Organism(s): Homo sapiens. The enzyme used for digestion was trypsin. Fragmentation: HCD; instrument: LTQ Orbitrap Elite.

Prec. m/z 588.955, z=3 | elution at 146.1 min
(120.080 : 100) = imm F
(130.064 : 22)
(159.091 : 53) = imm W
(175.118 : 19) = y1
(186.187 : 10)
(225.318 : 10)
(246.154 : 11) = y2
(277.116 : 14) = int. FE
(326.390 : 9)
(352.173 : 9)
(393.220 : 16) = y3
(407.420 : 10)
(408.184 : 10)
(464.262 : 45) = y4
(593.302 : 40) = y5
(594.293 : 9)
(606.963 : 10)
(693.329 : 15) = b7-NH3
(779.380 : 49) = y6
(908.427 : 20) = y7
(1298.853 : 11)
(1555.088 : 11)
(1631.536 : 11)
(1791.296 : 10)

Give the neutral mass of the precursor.
Using (m/z − 1.00728) × 3, the mass is 1763.843 Da.

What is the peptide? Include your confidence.
WNGPVGVFEWEAFAR
ID confidence: high, 99%

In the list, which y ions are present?
y1, y2, y3, y4, y5, y6 and y7.

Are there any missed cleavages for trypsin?
Count: 0.

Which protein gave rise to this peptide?
Phosphoglycerate kinase 1 (PGK1, P00558), residues 336 to 350.

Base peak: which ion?
m/z 120.080 is labelled imm F, which refers to the immonium ion of phenylalanine.